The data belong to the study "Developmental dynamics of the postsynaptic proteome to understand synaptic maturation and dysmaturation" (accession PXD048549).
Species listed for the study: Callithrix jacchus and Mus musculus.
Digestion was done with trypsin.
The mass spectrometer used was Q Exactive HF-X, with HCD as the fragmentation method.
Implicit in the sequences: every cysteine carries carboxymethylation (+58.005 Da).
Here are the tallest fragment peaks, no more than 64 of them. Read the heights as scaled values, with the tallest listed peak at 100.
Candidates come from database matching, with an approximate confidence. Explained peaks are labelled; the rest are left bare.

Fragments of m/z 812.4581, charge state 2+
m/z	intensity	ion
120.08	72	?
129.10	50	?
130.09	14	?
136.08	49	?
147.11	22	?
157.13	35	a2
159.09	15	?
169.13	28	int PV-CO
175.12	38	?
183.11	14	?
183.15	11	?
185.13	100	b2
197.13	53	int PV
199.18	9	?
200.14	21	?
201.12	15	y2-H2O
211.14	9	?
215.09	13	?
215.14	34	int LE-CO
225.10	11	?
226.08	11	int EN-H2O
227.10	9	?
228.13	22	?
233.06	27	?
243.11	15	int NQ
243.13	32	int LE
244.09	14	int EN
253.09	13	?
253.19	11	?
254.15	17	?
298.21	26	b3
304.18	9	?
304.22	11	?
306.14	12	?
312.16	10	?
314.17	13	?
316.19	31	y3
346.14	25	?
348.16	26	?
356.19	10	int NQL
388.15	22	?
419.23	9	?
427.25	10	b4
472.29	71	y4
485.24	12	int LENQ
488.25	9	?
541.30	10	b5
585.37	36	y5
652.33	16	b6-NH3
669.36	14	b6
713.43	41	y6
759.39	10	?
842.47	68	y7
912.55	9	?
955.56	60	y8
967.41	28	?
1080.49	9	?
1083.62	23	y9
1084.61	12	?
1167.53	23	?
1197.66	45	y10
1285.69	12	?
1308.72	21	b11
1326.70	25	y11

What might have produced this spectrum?
IALENQLEQLRPVT, almost certain, 99%

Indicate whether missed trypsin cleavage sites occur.
Count: 0.

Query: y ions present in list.
y3, y4, y5, y6, y7, y8, y9, y10 and y11.

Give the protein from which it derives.
RalBP1-associated Eps domain-containing protein 2 (Reps2, Q80XA6, Mus musculus), residues 632 to 645; number of other genes with the same peptide: 1.

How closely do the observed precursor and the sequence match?
Error +1.5 ppm vs. calculated m/z 812.4569.